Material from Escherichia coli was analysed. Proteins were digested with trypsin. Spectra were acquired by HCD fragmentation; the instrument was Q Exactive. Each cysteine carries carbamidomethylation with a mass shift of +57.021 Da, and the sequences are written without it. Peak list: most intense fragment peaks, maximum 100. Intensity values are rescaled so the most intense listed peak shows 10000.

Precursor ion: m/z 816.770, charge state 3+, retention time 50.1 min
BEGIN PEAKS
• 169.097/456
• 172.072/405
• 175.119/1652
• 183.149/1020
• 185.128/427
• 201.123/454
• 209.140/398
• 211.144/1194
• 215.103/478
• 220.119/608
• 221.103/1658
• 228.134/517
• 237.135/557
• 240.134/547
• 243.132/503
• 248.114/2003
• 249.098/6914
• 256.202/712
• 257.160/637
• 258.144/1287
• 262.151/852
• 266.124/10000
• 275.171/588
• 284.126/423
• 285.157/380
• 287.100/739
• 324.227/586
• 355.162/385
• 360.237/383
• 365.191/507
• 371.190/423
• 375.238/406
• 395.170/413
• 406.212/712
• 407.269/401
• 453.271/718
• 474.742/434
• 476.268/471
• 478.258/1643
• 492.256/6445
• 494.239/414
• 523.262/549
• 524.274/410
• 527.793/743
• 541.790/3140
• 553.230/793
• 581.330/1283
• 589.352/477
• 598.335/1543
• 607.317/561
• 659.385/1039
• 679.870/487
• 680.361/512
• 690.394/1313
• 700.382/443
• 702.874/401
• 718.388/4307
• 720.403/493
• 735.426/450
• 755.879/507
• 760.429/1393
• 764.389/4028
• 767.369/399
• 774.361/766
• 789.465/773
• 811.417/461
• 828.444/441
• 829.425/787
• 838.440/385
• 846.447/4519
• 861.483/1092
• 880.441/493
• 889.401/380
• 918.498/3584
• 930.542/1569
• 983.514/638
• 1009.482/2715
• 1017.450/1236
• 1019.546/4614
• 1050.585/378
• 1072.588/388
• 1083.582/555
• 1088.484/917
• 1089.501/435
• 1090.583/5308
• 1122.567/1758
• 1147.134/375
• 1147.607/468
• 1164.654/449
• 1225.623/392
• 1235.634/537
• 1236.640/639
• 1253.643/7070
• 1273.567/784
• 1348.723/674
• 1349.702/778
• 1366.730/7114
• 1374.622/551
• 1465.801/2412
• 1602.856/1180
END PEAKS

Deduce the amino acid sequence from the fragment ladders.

The uncharged mass of the precursor at m/z 816.770 (3+) is 2447.288 Da.

y-ion ladder, read starting at the C-terminus, from H2O plus a proton (19.018):
y1 175.119: +156.101 = R
y2 262.151: +87.032 = S
y3 375.238: +113.087 = L/I
y ion 659.385: +284.147 = a mass that would fit F + H, or Q + R
y ion 760.429: +101.044 = T
y ion 861.483: +101.054 = T
y ion 918.498: +57.015 = G
y ion 1019.546: +101.048 = T
y ion 1090.583: +71.037 = A
y ion 1253.643: +163.060 = Y
y ion 1366.730: +113.087 = L/I
y ion 1465.801: +99.071 = V
y ion 1602.856: +137.055 = H
Gap between the last y ion and the whole peptide (MH+): 845.44 = a gap, not read here

b ions, from the N-terminus, starting at a proton (1.007):
b2 266.124: +265.117 = a mass that would fit H + Q
b4 476.268: +210.144 = a mass that would fit L/I + P
b5 589.352: +113.084 = L/I
b6 718.388: +129.036 = E
b7 846.447: +128.059 = Q
b8 983.514: +137.067 = H

Result: (265.117 Da)(210.144 Da)LEQHVLYATGTT(284.147 Da)LSR, incomplete where a mass is shown. L = Leu or Ile.

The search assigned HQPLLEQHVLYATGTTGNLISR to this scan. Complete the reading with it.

HQ weighs 265.117, for the gap of 265.117.
PL weighs 210.137, for the gap of 210.144.
GNL weighs 284.148, for the gap of 284.147.
The whole peptide comes to 2447.292 Da, against 2447.288 measured.

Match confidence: confident
Annotated peaks:
internal-GN	172.072
y1	175.119
internal-PL-CO	183.149
internal-IS	201.123
internal-HV-CO	209.140
internal-PL	211.144
internal-NL	228.134
internal-HV	237.135
internal-LE	243.132
b2-H2O	248.114
b2-NH3	249.098
y2	262.151
b2	266.124
internal-GNL	285.157
internal-PLL	324.227
internal-QHV	365.191
internal-LEQ	371.190
y3	375.238
internal-EQH	395.170
internal-PLLE	453.271
b4	476.268
b8++	492.256
internal-EQHV	494.239
b9++	541.790
internal-PLLEQ	581.330
b5	589.352
b10++	598.335
y6	659.385
b11++	679.870
a6	690.394
b6-H2O	700.382
b6	718.388
y7	760.429
b7-H2O	828.444
b7-NH3	829.425
b7	846.447
y8	861.483
y9	918.498
b8	983.514
y10	1019.546
y11-H2O	1072.588
y20-NH3++	1083.582
y11	1090.583
y21-NH3++	1147.607
y12-H2O	1235.634
y12-H2O iso1	1236.640
y12	1253.643
y13-H2O	1348.723
y13-NH3	1349.702
y13	1366.730
y14	1465.801
y15	1602.856